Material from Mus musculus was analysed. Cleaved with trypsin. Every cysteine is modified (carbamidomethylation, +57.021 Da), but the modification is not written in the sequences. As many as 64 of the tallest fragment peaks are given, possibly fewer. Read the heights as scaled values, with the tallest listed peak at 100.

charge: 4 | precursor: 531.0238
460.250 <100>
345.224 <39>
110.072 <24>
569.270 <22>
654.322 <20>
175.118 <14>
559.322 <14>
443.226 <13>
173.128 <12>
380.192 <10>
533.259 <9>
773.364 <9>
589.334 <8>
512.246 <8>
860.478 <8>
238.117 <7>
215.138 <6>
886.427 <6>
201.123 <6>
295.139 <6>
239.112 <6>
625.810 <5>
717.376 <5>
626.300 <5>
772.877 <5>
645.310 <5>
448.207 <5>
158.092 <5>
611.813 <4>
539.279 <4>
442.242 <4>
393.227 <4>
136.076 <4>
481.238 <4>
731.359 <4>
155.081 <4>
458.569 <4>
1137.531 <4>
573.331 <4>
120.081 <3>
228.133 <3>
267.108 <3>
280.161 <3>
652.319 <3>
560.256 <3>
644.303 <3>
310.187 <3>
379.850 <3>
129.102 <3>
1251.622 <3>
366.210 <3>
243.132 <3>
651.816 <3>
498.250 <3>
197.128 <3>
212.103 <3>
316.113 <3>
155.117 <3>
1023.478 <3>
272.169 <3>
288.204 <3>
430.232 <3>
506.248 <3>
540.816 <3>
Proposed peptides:
1. LEHTYELHNIGPGTVN(+0.98)GLR | 0.99
Molecular formula: C93H145N27O30; Error: +0.5 ppm; Share of listed intensity explained: 78%; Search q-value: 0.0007; Measured neutral mass: 2120.066 Da; Residues whose order the peaks leave open: L1-E2, E6-L7, P12-G13
Fragment assignments: 110.07 = immonium H | 136.08 = immonium Y | 155.08 = int(GP) | 158.09 = y1-NH3 | 173.13 = int(TV-CO) | 175.12 = y1 | 201.12 = int(TV) | 212.10 = int(GPG) | 215.14 = a2 | 228.13 = int(NI) | 239.11 = int(HT) | 243.13 = b2 | 267.11 = int(EH) | 280.16 = y5 2+ | 288.20 = y2 | 345.22 = y3 | 379.85 = b9 3+ | 380.19 = b3 | 442.24 = y4-H2O | 443.23 = y4-NH3 | 460.25 = y4 | 481.24 = b4 | 512.25 = b8 2+ | 559.32 = y5 | 560.26 = b9-H2O 2+ | 569.27 = b9 2+ | 625.81 = b10 2+ | 626.30 = b5-H2O | 644.30 = b5 | 645.31 = b11-H2O 2+ | 654.32 = b11 2+ | 731.36 = b13 2+ | 772.88 = b14-H2O 2+ | 773.36 = b14-NH3 2+ | 886.43 = b7 | 1023.48 = b8 | 1137.53 = b9